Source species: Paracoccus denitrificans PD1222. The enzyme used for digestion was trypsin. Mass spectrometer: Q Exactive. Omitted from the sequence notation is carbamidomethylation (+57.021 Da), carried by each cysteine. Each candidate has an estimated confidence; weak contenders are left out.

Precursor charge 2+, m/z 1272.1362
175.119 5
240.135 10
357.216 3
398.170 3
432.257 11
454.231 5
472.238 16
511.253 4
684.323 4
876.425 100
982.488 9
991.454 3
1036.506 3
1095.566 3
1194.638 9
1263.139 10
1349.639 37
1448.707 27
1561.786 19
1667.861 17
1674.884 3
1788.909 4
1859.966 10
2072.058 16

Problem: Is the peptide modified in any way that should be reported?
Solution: No, nothing to report.

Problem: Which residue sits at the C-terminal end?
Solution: Arginine, symbol R.

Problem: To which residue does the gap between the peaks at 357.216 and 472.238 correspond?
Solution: Measured gap 115.022 versus residue mass 115.027: a match to aspartate (D).

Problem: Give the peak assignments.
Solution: 175.119 -> y(1), 432.257 -> y(4), 876.425 -> y(8), 991.454 -> y(9), 1349.639 -> y(13), 1448.707 -> y(14), 1561.786 -> y(15), 1674.884 -> y(16), 1788.909 -> y(17), 1859.966 -> y(18), 2072.058 -> y(20), 1036.506 -> y(20) 2+, 357.216 -> b(3), 472.238 -> b(4), 684.323 -> b(6), 982.488 -> b(9), 1095.566 -> b(10), 1194.638 -> b(11), 1667.861 -> b(16), 240.135 -> b(2)-H2O, 454.231 -> b(4)-H2O, 1263.139 -> precursor-H2O 2+, 398.170 -> internal-PDAN, 511.253 -> internal-PDANI

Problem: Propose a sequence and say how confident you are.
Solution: EKVDPDANIIVGSTLDPSMEGSIR
Estimated probability: 99%
Lower-ranked matches: none

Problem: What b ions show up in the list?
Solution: b3, b4, b6, b9, b10, b11 and b16.

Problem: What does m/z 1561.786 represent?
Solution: m/z 1561.786, ion y(15), the last 15 residues (IVGSTLDPSMEGSIR), charge 1+.

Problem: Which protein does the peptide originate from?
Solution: Cell division protein FtsZ (ftsZ, A1BAK7), residues 290 to 313.

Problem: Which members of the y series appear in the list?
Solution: y1, y4, y8, y9, y13, y14, y15, y16, y17, y18 and y20.